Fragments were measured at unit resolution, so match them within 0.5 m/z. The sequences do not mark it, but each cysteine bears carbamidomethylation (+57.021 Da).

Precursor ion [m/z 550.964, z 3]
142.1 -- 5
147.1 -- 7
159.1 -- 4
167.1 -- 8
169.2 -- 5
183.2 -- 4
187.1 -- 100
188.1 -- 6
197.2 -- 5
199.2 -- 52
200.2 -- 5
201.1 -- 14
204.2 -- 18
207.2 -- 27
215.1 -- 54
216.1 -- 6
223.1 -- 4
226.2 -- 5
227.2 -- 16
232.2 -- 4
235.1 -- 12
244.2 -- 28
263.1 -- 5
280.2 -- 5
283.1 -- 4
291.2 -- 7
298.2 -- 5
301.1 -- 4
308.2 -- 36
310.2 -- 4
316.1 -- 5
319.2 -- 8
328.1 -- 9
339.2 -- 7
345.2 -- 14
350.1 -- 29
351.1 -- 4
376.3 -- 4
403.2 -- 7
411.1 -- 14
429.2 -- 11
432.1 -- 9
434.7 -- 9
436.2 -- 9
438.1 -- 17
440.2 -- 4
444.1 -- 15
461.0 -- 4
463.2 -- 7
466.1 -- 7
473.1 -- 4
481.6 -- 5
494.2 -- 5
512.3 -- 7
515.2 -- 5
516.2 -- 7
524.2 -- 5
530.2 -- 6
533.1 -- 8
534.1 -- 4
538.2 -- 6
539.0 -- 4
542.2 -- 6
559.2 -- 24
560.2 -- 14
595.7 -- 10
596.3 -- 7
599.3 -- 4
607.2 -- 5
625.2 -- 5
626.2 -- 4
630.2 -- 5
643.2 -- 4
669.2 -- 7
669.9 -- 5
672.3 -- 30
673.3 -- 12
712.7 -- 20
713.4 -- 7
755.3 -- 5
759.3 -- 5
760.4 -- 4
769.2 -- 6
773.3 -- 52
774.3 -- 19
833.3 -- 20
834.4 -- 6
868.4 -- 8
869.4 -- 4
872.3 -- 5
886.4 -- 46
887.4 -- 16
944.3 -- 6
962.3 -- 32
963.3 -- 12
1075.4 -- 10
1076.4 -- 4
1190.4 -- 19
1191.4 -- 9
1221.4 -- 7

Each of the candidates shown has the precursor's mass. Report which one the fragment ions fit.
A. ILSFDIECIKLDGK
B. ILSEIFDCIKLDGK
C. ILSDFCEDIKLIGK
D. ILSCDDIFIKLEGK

Choose A, ILSFDIECIKLDGK. Matched ions (b and y): 18 for A, 11 for B, 13 for C and 8 for D.

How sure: near certain, 99%
Assigned peaks:
a2: 199.2
y8: 962.3
y12 2+: 712.7
y7: 833.3
y10: 1190.4
y2: 204.2
b2: 227.2
b6 2+: 345.2
y8 iso1: 963.3
y9: 1075.4
y10 2+: 595.7
y10 iso1: 1191.4
y4: 432.1
y3: 319.2
y1: 147.1
y5-H2O: 542.2
y7 iso1: 834.4
y9 iso1: 1076.4
b4: 461.0
y3-H2O: 301.1